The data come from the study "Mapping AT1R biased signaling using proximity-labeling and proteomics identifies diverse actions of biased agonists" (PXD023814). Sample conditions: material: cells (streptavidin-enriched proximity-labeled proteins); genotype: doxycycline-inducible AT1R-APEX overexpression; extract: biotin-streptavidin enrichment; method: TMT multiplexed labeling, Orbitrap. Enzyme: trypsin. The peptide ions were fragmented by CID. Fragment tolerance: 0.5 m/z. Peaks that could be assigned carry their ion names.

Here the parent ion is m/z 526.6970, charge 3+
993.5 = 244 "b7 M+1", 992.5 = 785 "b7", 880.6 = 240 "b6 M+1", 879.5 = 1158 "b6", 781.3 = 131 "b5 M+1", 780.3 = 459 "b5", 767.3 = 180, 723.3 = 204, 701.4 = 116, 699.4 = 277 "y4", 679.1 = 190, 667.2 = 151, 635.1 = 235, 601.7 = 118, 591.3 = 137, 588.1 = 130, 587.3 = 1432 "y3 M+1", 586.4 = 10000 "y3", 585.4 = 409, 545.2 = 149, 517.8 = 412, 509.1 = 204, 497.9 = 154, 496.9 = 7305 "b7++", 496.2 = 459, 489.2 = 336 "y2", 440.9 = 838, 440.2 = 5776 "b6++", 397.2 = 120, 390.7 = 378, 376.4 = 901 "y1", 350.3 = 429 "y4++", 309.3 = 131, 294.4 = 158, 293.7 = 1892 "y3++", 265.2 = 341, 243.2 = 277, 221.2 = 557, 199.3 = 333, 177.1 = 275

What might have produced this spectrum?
{"[TMT6plex]-NIPIIVLPLK[TMT6plex]": "99%"}